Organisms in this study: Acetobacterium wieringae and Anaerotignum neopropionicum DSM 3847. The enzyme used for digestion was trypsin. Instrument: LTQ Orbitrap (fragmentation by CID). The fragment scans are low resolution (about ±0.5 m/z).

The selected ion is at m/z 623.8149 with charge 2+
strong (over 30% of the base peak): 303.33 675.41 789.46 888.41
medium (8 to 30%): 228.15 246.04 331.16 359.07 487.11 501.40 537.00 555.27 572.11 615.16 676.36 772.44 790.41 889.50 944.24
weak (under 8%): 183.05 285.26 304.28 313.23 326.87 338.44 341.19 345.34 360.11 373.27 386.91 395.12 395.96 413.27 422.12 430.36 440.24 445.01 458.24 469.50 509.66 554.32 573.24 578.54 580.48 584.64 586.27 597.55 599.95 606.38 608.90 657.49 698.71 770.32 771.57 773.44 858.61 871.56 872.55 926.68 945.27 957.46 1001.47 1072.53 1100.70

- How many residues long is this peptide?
  It has 11 residues.

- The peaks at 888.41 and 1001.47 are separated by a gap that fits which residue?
  They sit 113.06 apart, and that matches leucine or isoleucine (L/I) (residue mass 113.08).

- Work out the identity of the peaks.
  y2 +KR: 303.33
y5 +PC[Carbamidomethyl]D: 675.41
y6 +N: 789.46
y7 +V: 888.41
y8 +I: 1001.47
y8^2: 501.40
b3 +SSA: 246.04
b4 +I: 359.07
b5 +V: 458.24
b6 +N: 572.11
b9 +PC[Carbamidomethyl]D: 944.24
y2-H2O: 285.26
y6-NH3: 772.44
b3-H2O: 228.15
b4-H2O: 341.19
b5-H2O: 440.24
b6-H2O: 554.32
b6-NH3: 555.27
a4: 331.16
y9^2 or b10^2: 537.00
b4 isotope: 360.11
b6 isotope: 573.24
y5 isotope: 676.36
y6-NH3 isotope: 773.44
y6 isotope: 790.41
y7 isotope: 889.50
b9 isotope: 945.27

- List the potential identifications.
  SSAIVNPC[Carbamidomethyl]DKR (99%)

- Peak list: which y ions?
  y2, y5, y6, y7 and y8.

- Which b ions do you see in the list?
  b3, b4, b5, b6 and b9.